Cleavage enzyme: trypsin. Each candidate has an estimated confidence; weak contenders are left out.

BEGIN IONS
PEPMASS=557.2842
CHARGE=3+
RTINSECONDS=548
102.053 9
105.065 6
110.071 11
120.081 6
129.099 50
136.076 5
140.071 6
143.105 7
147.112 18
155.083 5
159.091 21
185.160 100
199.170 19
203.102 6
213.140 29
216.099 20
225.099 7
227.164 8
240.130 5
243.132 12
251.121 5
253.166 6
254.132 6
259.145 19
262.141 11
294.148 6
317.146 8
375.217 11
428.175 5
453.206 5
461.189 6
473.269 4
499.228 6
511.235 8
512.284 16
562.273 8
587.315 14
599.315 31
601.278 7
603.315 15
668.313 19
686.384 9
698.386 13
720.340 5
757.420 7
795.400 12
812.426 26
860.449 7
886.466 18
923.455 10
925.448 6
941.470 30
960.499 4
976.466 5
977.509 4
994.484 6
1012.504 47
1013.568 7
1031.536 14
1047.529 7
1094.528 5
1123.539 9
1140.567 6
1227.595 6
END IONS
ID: VIETSQAENVSHLDK
Confidence: 99%
PTMs: none | Theoretical neutral mass: 1668.8319 Da | Precursor error: -0.7 ppm | Cleavages seen: 10 of 14 | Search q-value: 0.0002 | Neutral mass: 1668.831 Da
Identified fragments: 110.071 imm. H, 147.112 y1, 262.141 y2, 317.146 int. TSQ, 453.206 int. SHLD, 512.284 y4, 562.273 y10-NH3^2+, 599.315 y5, 698.386 y6, 720.340 y13-H2O^2+, 795.400 y7-NH3, 812.426 y7, 923.455 y8-H2O, 941.470 y8, 994.484 y9-H2O, 1012.504 y9, 1123.539 y10-NH3, 1140.567 y10, 1227.595 y11
Looks chimeric with: IIEAVGGPSAAK/2 at m/z 556.82, with 473.269 y5, 587.315 y7, 686.384 y8, 757.420 y9, 886.466 y10